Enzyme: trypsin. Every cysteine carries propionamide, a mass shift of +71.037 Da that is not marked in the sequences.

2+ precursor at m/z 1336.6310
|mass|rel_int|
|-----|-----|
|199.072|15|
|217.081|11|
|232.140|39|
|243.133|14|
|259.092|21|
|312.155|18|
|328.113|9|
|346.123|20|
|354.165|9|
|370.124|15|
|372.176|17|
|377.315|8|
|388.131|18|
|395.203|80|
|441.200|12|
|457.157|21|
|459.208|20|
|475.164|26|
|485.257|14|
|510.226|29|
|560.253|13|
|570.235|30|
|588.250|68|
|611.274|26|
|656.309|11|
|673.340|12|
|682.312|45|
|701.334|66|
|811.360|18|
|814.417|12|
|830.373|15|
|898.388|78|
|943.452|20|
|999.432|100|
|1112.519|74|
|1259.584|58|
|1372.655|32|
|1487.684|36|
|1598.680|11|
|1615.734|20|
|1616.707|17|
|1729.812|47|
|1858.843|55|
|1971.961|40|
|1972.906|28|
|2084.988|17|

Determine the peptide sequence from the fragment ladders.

Converting the precursor at m/z 1336.6310 (2+) to neutral mass gives 2671.247 Da.

y series, C-terminal residue first, counted from water plus a proton (19.018):
y2 232.140: +213.122 = perhaps G + R, or N + V (order unknown)
y3 395.203: +163.063 = Y
y4 510.226: +115.023 = D
y5 611.274: +101.048 = T
y6 682.312: +71.038 = A
y7 811.360: +129.048 = E
y8 898.388: +87.028 = S
y9 999.432: +101.044 = T
y10 1112.519: +113.087 = L/I
y11 1259.584: +147.065 = F
y12 1372.655: +113.071 = L/I
y13 1487.684: +115.029 = D
y14 1615.734: +128.050 = Q
y ion 2084.988: +469.254 = a gap, left open
Delta (MH+ - last y): 587.27 = a gap, left open

Reading from the N-terminal end, the b series starts at a proton (1.007):
b ion 459.208: +458.201 = a gap, left open
b ion 588.250: +129.042 = E
b ion 701.334: +113.084 = L/I
b ion 814.417: +113.083 = L/I
b ion 943.452: +129.035 = E

The complement of y 1615.734 lies 114.08 from b 943.452: N

Partial sequence: <gap 458.201>ELLENQDLFLTSEATDY<gap 213.122>. Mass does not tell L from I, so L stands for either.

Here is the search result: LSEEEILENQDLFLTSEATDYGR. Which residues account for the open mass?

458.201 = LSEE (calculated 458.201)
213.122 = GR (calculated 213.123)
Its calculated mass is 2671.250 Da, and the precursor gives 2671.247.

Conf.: firm
Assigned peaks: 232.14 is y2; 395.20 is y3; 510.23 is y4; 611.27 is y5; 682.31 is y6; 811.36 is y7; 898.39 is y8; 999.43 is y9; 1112.52 is y10; 1259.58 is y11; 1372.66 is y12; 1487.68 is y13; 1615.73 is y14; 1729.81 is y15; 1858.84 is y16; 2084.99 is y18; 459.21 is b4; 588.25 is b5; 701.33 is b6; 814.42 is b7; 943.45 is b8; 312.16 is b3-18; 441.20 is b4-18; 570.24 is b5-18; 1972.91 is b17-18; 560.25 is a5; 673.34 is a6; 199.07 is SE-18 internal; 217.08 is SE internal; 243.13 is EI internal; 259.09 is EE internal; 328.11 is SEE-18 internal; 346.12 is SEE internal; 354.17 is EEI-18 internal; 370.12 is EEE-18 internal; 372.18 is EEI internal; 388.13 is EEE internal; 475.16 is SEEE internal; 485.26 is EEIL internal